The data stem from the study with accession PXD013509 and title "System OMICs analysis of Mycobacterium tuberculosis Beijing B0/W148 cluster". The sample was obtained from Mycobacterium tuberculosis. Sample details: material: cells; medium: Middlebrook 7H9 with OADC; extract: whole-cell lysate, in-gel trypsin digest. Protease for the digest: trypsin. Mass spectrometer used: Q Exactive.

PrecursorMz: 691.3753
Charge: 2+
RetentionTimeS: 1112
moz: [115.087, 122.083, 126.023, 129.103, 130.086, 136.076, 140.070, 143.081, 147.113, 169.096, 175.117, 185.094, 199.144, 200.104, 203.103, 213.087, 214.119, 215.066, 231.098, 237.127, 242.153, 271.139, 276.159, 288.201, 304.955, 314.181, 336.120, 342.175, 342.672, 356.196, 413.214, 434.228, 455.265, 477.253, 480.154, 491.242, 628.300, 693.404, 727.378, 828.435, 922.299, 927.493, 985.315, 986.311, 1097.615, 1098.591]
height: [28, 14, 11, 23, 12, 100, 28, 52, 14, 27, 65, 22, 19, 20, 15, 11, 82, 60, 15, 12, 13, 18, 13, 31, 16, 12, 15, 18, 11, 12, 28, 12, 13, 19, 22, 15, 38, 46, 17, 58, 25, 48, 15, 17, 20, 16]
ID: AAAAGLVTVHGDATK (almost certain, 99%)
Formula: C59H100N18O20; Calculated monoisotopic mass: 1380.7361 Da; Error: -0.1 ppm; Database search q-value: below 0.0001; Source protein: Possible transmembrane cation transporter (Rv3200c, O53346)
Peak assignments: 214.12 is b3 | 828.44 is y8 | 143.08 is b2 | 927.49 is y9 | 628.30 is y6 | 115.09 is a2 | 129.10 is y1-H2O | 1097.62 is y11 | 200.10 is int AAG | 342.18 is b5 | 271.14 is int AAAG | 727.38 is y7 | 491.24 is y5 | 147.11 is y1 | 455.27 is b6 | 242.15 is int AGL | 130.09 is y1-NH3 | 314.18 is a5 | 434.23 is y4